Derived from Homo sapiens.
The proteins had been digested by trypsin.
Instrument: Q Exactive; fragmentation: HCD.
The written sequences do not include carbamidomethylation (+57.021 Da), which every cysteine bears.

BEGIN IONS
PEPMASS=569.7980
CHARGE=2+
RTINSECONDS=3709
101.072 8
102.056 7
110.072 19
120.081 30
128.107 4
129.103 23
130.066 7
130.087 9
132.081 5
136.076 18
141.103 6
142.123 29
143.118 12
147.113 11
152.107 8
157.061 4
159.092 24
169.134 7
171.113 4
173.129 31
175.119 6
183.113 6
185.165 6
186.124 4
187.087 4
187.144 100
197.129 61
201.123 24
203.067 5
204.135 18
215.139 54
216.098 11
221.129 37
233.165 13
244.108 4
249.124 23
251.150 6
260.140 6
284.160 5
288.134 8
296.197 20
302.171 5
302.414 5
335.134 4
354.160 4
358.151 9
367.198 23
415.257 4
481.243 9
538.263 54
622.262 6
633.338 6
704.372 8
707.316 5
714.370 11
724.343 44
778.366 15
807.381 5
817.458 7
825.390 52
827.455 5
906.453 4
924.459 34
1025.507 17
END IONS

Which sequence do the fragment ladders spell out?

For precursor m/z 569.7980 and charge 2+: neutral mass 1137.581 Da.

y ladder, read from the C-terminal end, beginning with water plus a proton (19.018):
y1 147.113: +128.095 = K
y2 204.135: +57.022 = G
y3 367.198: +163.063 = Y
y4 481.243: +114.045 = N
y5 538.263: +57.020 = G
y6 724.343: +186.080 = W
y7 825.390: +101.047 = T
y8 924.459: +99.069 = V
y9 1025.507: +101.048 = T
Mass difference, last y ion to MH+: 113.08 = L/I

In the b series, reading runs from the N-terminus and begins at a proton (1.007):
b2 215.139: +214.132 = a gap consistent with L/I + T
b4 415.257: +200.118 = a gap consistent with L/I + S, or T + V

We match the spectrum to ITVTWGNYGK, calculated mass 1137.582 Da. The ladders do not distinguish L from I.

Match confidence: 99%
Peak identities:
* 129.103 = y1-H2O
* 130.087 = y1-NH3
* 136.076 = immonium Y
* 147.113 = y1
* 159.092 = immonium W
* 173.129 = int(TV-CO)
* 183.113 = int(TV-H2O)
* 186.124 = y2-H2O
* 187.144 = a2
* 197.129 = b2-H2O
* 201.123 = int(TV)
* 204.135 = y2
* 215.139 = b2
* 244.108 = int(WG)
* 260.140 = int(TW-CO)
* 284.160 = int(TVT-H2O)
* 288.134 = int(TW)
* 296.197 = b3-H2O
* 302.171 = int(TVT)
* 335.134 = int(GNY)
* 354.160 = y6-NH3^2
* 358.151 = int(WGN)
* 367.198 = y3
* 415.257 = b4
* 481.243 = y4
* 538.263 = y5
* 707.316 = y6-NH3
* 724.343 = y6
* 807.381 = y7-H2O
* 825.390 = y7
* 906.453 = y8-H2O
* 924.459 = y8
* 1025.507 = y9